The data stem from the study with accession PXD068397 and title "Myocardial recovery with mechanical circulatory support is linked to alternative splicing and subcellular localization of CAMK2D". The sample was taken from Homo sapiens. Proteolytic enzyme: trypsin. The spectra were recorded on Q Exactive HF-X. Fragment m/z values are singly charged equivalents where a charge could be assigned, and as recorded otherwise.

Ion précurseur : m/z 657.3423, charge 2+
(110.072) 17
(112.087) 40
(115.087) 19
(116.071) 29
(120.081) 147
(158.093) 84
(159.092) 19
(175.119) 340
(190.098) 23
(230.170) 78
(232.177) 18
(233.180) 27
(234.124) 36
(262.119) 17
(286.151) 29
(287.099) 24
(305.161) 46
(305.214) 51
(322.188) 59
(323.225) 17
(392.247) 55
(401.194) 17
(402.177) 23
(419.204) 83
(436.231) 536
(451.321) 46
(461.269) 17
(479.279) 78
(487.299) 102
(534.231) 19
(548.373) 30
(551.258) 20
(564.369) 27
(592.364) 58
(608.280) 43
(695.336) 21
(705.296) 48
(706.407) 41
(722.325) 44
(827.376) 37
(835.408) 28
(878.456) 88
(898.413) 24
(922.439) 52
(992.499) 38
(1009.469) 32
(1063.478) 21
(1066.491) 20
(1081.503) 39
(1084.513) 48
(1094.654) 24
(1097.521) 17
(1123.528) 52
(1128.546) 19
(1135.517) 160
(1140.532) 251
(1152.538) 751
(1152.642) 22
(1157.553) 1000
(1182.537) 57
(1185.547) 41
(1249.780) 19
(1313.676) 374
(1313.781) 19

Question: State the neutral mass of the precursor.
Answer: Neutral mass: 1312.670 Da; formula: (m/z − 1.00728) × 2.

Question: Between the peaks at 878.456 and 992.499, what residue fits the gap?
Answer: The peaks are 114.043 apart, matching asparagine (N) with residue mass 114.043.

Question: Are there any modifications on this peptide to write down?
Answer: Yes - a TMTpro tag on the N-terminus.

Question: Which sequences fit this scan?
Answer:
1. [TMTpro]-SSLNGDNFR (confidence 0.99)

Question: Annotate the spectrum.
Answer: 112.087 [immonium R-NH3], 120.081 [immonium F], 158.093 [y1-NH3], 175.119 [y1], 287.099 [NGD internal], 305.161 [y2-NH3], 305.214 [intact tag], 322.188 [y2], 392.247 [b1], 419.204 [y3-NH3], 436.231 [y3], 461.269 [b2-H2O], 479.279 [b2], 534.231 [y4-NH3], 551.258 [y4], 564.369 [a3], 592.364 [b3], 608.280 [y5], 705.296 [y6-NH3], 706.407 [b4], 722.325 [y6], 835.408 [y7], 878.456 [b6], 922.439 [y8], 992.499 [b7], 1313.676 [prec]